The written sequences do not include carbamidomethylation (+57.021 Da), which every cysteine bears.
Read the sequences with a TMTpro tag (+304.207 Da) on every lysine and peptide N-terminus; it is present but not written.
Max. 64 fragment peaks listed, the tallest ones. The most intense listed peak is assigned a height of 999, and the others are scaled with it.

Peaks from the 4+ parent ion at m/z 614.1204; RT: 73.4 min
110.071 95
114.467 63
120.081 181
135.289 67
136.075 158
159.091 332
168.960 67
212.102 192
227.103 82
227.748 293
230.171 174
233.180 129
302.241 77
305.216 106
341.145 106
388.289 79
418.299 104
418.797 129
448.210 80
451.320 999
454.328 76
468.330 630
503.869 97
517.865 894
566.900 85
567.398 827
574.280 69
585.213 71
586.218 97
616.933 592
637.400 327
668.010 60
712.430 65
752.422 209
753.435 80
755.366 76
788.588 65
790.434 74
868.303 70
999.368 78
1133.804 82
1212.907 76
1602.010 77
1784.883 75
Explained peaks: {"y1 +K": 451.320, "y2 +W": 637.400, "y3 +D": 752.422, "b2^2 +KV": 418.797, "b3^2 +V": 468.330, "b4^2 +V": 517.865, "b5^2 +V": 567.398, "b6^2 +V": 616.933, "internal PN": 212.102, "internal PNE": 341.145, "internal PNEED": 585.213, "imm. W": 159.091, "cleaved tag": 305.216}
Top candidate: KVVVVVPNEEDWK (99%)
Monoisotopic mass: 2452.4511 Da; Precursor mass error: +0.6 ppm; Cleavages seen: 8 of 12; Protein: Heterogeneous nuclear ribonucleoprotein U-like protein 2 (HNRNPUL2, Q1KMD3); Neutral mass: 2452.452 Da; Order taken from the database: K1-V2, P7-E10

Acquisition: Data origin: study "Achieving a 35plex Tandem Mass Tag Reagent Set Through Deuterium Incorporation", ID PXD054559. Sample organism: Homo sapiens. Conditions of this sample: material: cells. Proteolysis was carried out with trypsin. How were the ions fragmented? By HCD.